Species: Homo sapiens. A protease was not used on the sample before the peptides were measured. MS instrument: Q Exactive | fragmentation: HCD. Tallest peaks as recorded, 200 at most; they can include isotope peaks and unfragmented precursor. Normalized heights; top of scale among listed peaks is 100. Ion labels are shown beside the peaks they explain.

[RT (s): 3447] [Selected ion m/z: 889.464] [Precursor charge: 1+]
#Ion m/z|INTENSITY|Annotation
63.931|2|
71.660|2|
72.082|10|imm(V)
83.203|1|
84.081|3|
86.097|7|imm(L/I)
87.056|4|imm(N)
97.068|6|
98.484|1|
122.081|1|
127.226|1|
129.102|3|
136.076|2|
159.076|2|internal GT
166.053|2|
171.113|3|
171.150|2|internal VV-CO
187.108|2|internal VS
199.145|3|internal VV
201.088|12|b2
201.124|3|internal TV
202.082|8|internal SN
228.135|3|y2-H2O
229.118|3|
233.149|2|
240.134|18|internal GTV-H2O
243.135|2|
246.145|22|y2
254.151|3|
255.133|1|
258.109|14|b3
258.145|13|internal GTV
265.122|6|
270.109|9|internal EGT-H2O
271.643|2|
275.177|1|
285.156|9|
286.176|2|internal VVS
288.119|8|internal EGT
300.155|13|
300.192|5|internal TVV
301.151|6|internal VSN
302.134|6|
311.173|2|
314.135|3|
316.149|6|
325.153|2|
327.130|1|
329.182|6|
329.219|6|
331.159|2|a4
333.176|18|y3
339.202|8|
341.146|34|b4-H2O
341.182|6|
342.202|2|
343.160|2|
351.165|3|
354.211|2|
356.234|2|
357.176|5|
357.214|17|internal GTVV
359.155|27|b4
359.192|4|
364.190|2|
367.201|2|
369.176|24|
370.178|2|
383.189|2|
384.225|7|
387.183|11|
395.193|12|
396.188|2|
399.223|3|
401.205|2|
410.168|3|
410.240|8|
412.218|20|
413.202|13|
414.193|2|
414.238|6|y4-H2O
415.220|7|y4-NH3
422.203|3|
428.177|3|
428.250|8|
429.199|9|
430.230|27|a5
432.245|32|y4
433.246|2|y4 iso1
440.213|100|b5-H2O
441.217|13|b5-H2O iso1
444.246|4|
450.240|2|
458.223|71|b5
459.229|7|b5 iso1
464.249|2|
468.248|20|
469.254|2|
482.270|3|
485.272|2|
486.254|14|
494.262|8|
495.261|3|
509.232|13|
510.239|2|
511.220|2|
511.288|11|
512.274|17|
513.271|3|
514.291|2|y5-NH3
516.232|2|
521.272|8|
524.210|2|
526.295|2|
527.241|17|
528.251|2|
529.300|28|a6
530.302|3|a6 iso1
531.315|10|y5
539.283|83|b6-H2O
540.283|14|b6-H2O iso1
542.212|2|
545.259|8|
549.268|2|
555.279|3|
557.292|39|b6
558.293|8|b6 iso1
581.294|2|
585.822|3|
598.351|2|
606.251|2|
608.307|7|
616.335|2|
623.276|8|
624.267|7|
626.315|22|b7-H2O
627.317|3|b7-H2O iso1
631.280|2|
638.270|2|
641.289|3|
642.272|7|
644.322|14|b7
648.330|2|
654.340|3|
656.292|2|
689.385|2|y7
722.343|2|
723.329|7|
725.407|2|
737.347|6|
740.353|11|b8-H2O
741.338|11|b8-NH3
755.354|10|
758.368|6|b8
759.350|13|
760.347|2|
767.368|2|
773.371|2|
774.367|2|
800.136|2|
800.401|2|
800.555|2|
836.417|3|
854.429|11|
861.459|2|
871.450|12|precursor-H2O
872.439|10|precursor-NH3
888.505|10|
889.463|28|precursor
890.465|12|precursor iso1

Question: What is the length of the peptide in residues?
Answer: Its length is 9 residues.

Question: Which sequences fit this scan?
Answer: AEGTVVSNL, probability 99%

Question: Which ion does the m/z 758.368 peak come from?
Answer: It is b8 at m/z 758.368: the first 8 residues (AEGTVVSN), charge 1+.

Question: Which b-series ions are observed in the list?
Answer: b2, b3, b4, b5, b6, b7 and b8.

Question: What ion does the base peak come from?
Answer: The peak at m/z 440.213 is assigned to b5-H2O, which represents the first 5 residues (AEGTV), charge 1+ after loss of water.